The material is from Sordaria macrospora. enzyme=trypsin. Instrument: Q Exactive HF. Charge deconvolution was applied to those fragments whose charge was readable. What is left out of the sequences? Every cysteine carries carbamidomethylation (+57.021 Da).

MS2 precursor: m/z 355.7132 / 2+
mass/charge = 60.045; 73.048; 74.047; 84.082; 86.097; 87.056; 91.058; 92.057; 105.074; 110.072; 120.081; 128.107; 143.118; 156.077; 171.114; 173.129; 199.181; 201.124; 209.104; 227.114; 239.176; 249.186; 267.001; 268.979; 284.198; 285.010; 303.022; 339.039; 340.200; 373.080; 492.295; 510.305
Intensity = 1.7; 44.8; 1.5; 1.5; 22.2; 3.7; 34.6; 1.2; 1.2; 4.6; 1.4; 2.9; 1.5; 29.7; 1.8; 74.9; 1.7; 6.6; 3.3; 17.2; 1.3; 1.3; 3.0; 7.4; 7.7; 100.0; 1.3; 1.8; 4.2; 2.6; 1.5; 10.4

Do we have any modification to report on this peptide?
The answer is no.

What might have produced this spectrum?
SIGLIAH
Chance of being right: 95%

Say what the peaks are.
60.045 is a1, 86.097 is immonium L/I, 110.072 is immonium H, 143.118 is internal-IG-28, 156.077 is y1, 171.114 is internal-IG, 173.129 is a2, 201.124 is b2, 209.104 is y2-18, 227.114 is y2, 284.198 is internal-IGL, 340.200 is y3, 510.305 is y5